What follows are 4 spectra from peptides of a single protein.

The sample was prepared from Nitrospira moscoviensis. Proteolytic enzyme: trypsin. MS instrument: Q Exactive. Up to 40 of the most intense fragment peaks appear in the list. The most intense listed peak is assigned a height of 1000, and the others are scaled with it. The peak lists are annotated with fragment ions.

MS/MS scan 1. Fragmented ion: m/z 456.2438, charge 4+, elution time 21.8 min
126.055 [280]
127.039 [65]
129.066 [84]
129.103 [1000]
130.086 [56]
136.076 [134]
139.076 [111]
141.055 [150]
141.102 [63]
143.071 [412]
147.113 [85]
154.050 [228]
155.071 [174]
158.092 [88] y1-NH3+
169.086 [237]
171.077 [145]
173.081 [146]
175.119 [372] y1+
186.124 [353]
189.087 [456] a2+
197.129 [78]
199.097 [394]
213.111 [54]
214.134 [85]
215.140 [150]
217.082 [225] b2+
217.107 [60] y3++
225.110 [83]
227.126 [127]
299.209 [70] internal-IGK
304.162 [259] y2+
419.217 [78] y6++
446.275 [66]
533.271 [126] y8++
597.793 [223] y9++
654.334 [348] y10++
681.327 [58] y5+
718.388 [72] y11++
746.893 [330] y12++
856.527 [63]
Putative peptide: SEIGKIELDRTFEER (confidence 0.90)

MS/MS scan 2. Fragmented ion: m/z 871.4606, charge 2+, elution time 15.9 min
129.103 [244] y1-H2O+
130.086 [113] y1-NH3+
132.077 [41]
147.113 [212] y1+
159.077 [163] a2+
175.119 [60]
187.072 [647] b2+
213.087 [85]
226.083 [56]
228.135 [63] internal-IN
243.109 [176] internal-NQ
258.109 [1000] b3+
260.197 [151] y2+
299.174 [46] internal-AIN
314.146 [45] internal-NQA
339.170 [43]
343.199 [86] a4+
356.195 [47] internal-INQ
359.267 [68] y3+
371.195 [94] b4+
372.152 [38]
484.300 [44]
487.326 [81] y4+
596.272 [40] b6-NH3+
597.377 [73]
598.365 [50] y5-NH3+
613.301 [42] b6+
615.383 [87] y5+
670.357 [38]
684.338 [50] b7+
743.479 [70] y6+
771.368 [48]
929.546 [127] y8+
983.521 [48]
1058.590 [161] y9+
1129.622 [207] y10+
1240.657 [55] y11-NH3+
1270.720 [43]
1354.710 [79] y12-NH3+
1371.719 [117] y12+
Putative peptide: DAAINQAEGEKQQVIK (confidence 0.99)

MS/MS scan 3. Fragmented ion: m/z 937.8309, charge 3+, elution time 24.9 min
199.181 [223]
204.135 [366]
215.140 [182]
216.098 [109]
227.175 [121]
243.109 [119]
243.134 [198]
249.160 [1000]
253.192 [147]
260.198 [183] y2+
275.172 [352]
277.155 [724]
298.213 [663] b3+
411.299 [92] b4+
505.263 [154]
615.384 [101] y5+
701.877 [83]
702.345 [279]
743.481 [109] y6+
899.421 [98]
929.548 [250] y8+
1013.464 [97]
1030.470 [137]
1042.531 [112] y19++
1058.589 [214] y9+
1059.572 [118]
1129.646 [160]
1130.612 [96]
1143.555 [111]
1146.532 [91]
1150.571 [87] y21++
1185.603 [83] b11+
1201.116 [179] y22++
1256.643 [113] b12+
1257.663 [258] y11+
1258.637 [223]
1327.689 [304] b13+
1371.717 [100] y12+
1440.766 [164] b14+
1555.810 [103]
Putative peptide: ALILTSEGERDAAINQAEGEKQQVIK (confidence 0.90)

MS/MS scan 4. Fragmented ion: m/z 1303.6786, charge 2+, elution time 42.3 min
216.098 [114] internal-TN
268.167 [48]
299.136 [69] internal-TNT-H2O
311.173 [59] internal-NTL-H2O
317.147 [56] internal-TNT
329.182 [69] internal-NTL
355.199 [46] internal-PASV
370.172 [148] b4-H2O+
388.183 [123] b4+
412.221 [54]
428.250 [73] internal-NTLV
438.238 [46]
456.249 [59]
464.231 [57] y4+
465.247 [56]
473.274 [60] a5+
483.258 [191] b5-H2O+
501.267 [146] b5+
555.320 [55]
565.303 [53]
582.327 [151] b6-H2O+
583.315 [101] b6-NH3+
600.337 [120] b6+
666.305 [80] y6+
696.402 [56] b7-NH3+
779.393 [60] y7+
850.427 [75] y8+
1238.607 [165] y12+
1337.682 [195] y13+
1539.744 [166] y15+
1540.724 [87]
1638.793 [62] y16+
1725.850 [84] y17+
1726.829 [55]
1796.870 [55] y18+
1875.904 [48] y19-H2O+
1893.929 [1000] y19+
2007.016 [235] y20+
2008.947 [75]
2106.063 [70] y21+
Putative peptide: ATNTLVLPASVSDVGSMIALAMSAMR (confidence 0.99)

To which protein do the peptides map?
Stomatin-like protein 2 (Stoml, A0A0K2GK56).

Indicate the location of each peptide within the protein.
SEIGKIELDRTFEER (121-135), ALILTSEGERDAAINQAEGEKQQVIK (187-212), DAAINQAEGEKQQVIK (197-212), ATNTLVLPASVSDVGSMIALAMSAMR (277-302).

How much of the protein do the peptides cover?
21% (67 of 312 residues).